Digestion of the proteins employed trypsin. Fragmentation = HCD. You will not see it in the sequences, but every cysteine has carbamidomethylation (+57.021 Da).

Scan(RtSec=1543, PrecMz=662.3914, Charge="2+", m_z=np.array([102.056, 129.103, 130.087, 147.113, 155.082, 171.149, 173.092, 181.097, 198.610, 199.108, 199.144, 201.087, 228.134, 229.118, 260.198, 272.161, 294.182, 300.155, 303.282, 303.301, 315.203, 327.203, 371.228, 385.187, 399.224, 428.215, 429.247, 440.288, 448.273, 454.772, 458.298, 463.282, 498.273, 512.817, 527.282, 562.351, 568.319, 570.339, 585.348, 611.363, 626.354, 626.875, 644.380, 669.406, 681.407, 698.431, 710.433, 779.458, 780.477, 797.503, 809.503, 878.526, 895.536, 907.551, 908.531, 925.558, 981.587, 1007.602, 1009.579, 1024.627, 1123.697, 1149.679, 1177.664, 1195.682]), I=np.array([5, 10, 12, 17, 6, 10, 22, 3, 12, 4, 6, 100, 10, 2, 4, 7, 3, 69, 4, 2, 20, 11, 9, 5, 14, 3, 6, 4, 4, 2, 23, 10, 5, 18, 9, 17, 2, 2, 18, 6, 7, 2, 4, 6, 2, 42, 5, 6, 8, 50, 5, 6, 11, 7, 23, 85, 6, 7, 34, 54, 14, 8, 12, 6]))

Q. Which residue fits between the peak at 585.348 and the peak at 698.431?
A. The separation is 113.083, consistent with leucine or isoleucine (L/I) at residue mass 113.084.

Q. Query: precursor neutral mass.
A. The neutral mass is 1322.768 Da, from (m/z − 1.00728) × 2.

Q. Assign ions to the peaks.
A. 147.11 [y1 +K]; 315.20 [y3 +PA]; 429.25 [y4 +N]; 585.35 [y5 +R]; 698.43 [y6 +I]; 797.50 [y7 +V]; 925.56 [y8 +Q]; 463.28 [y8 2+]; 1024.63 [y9 +V]; 512.82 [y9 2+]; 1123.70 [y10 +V]; 562.35 [y10 2+]; 626.88 [y11 2+ +E]; 201.09 [b2 +AE]; 300.16 [b3 +V]; 399.22 [b4 +V]; 527.28 [b5 +Q]; 626.35 [b6 +V]; 895.54 [b8 +IR]; 448.27 [b8 2+]; 1009.58 [b9 +N]; 1177.66 [b11 +PA]; 129.10 [y1-H2O]; 130.09 [y1-NH3]; 568.32 [y5-NH3]; 681.41 [y6-NH3]; 780.48 [y7-NH3]; 908.53 [y8-NH3]; 454.77 [y8-NH3 2+]; 1007.60 [y9-NH3]; 173.09 [a2]; 272.16 [a3]; 371.23 [a4]; 981.59 [a9]; 1149.68 [a11]; 171.15 [int VV-CO]; 199.14 [int VV]; 228.13 [int VQ]; 229.12 [int EV]; 327.20 [int VVQ]; 440.29 [int VQVI]; 102.06 [immonium E]

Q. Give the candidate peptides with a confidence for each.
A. AEVVQVIRNPAK (0.99)